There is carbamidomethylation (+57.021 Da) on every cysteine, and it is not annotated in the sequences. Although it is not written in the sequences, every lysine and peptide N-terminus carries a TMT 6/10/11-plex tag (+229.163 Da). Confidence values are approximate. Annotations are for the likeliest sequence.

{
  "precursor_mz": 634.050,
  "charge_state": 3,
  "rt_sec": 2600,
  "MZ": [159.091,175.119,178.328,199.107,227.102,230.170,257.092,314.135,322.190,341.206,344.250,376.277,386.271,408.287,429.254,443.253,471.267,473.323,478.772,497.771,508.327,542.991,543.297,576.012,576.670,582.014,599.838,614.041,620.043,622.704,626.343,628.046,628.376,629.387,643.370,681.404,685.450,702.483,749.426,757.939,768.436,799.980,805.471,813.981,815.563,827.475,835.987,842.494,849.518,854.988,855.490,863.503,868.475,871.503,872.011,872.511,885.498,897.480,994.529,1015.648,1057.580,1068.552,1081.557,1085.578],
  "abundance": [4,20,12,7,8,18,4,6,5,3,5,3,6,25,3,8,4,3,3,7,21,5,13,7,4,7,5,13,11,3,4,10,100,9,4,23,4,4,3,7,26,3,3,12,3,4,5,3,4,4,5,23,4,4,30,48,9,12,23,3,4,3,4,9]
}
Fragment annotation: 175.119 = y(1) | 702.483 = y(4) | 815.563 = y(5) | 408.287 = y(5)^2 | 1015.648 = y(7) | 508.327 = y(7)^2 | 629.387 = y(9)^2 | 757.939 = y(11)^2 | 386.271 = b(1) | 643.370 = b(3) | 322.190 = b(3)^2 | 885.498 = b(5) | 443.253 = b(5)^2 | 478.772 = b(6)^2 | 1085.578 = b(7) | 543.297 = b(7)^2 | 599.838 = b(8)^2 | 813.981 = b(10)^2 | 685.450 = y(4)-NH3 | 749.426 = y(11)-NH3^2 | 626.343 = b(3)-NH3 | 868.475 = b(5)-NH3 | 1068.552 = b(7)-NH3 | 805.471 = b(10)-NH3^2 | 1057.580 = a(7) | 628.046 = parent-H2O^3 | 628.376 = parent-NH3^3 | 230.170 = intact tag
First choice: RQELEAELAKVR
Assignment confidence: 99%
Monoisotopic mass: 1899.1307 Da; Measured neutral mass: 1899.128 Da

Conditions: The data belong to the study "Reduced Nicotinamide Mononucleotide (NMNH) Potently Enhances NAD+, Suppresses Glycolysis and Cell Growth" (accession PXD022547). Taxonomy: Homo sapiens. Sample conditions: material: cultured cells. Protease: trypsin. Which instrument and fragmentation? Orbitrap Fusion Lumos and HCD.